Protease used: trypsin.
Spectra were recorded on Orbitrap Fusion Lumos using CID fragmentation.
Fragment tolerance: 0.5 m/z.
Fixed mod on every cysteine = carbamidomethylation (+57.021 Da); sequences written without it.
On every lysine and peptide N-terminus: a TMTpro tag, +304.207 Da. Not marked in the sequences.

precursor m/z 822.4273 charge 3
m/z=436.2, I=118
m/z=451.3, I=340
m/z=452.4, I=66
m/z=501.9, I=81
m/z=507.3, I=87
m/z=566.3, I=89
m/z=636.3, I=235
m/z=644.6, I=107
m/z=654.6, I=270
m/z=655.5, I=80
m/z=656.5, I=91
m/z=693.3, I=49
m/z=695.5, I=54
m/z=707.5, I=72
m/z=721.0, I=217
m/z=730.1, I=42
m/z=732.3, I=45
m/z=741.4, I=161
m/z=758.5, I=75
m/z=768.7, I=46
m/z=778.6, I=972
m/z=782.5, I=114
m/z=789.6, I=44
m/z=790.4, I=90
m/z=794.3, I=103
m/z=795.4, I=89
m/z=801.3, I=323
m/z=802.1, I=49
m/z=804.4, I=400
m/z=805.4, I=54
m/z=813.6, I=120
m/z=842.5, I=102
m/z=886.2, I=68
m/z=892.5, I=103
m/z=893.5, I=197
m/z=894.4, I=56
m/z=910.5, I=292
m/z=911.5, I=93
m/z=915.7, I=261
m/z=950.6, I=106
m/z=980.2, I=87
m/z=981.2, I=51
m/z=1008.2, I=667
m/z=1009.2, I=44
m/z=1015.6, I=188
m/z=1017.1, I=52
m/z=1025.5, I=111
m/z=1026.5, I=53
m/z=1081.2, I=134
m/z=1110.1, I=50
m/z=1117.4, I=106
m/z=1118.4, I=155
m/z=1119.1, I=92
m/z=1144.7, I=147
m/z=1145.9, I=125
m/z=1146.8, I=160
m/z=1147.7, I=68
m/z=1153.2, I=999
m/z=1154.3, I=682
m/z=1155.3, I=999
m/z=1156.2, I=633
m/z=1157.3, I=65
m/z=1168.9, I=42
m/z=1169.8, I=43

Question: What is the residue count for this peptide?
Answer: 14 amino acid residues.

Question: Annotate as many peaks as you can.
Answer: 451.3 y1 +K; 566.3 y2 +D; 695.5 y3 +E; 782.5 y4 +S; 910.5 y5 +Q; 1025.5 y6 +D; 915.7 y11^2; 980.2 y12^2 +E; 1015.6 y13^2 +A; 436.2 b1 +M; 507.3 b2 +A; 636.3 b3 +E; 693.3 b4 +G; 656.5 b7^2 +EGK; 721.0 b8^2 +E; 778.6 b9^2 +D; 842.5 b10^2 +Q; 950.6 b12^2 +SE; 1008.2 b13^2 +D; 892.5 y5-H2O; 893.5 y5-NH3; 813.6 y9-H2O^2; 804.4 b5-H2O; 794.3 y8^2 or a5; 452.4 y1 M+1; 805.4 b5-H2O M+1; 894.4 y5-NH3 M+1; 911.5 y5 M+1; 1026.5 y6 M+1

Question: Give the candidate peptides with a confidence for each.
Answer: MAEGEGKEDQSEDK [very high, 99%]

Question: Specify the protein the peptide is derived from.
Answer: Transforming growth factor beta-1-induced transcript 1 protein (Tgfb1i1, Q99PD6), residues 120 to 133.